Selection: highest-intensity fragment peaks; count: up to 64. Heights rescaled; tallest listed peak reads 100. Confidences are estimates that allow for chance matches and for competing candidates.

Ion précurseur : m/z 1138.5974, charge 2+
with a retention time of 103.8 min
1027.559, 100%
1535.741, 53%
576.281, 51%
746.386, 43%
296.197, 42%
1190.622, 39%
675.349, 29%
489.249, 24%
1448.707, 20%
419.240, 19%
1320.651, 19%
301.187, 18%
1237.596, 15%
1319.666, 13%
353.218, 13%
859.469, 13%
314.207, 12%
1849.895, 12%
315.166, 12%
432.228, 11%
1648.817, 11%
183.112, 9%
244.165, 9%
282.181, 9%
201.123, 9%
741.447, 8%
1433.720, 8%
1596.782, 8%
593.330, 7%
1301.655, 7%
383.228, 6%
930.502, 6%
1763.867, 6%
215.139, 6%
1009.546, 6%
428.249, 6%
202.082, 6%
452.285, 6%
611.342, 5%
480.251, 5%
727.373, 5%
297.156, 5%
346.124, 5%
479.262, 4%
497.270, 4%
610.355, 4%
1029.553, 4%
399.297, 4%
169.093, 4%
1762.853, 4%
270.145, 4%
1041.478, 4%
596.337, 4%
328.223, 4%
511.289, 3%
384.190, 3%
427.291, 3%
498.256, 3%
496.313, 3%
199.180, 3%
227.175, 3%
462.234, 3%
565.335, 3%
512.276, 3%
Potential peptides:
1) VTLLSNLSEEYPAIAVSGMGPK | 0.99
Formula: C101H166N24O33S
Error: +1.4 ppm
Bonds covered: 19 of 21
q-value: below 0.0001
Measured neutral mass: 2275.180 Da
Annotated peaks:
y_11: 1027.559
y_15: 1535.741
y_6: 576.281
y_8: 746.386
b_3-H2O: 296.197
y_12: 1190.622
y_7: 675.349
y_5: 489.249
y_14: 1448.707
y_3: 301.187
y_13: 1319.666
internal-PAIA: 353.218
y_9: 859.469
b_3: 314.207
y_18: 1849.895
internal-LSN: 315.166
y_4: 432.228
y_16: 1648.817
b_2-H2O: 183.112
y_2: 244.165
internal-PAI: 282.181
b_2: 201.123
b_7: 741.447
y_13-H2O: 1301.655
y_10: 930.502
y_17 13C: 1763.867
internal-TL: 215.139
y_11-H2O: 1009.546
internal-LLSN: 428.249
internal-SN: 202.082
internal-PAIAV: 452.285
b_6-NH3: 611.342
internal-LSN-H2O: 297.156
internal-SEE: 346.124
b_6-H2O: 610.355
a_4: 399.297
y_17: 1762.853
internal-TLL: 328.223
b_4: 427.291
b_5-H2O: 496.313
internal-LL-CO: 199.180
internal-LL: 227.175

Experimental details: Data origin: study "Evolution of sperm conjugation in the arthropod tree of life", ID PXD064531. Sample details: organism: Cuerna striata; material: spermatostyles (pooled from several males); extract: SDS-PAGE gel slice, in-gel tryptic digest; fraction: gel slice 4. Peptides were produced with trypsin as the protease. Note that the instrument was Orbitrap Fusion Lumos.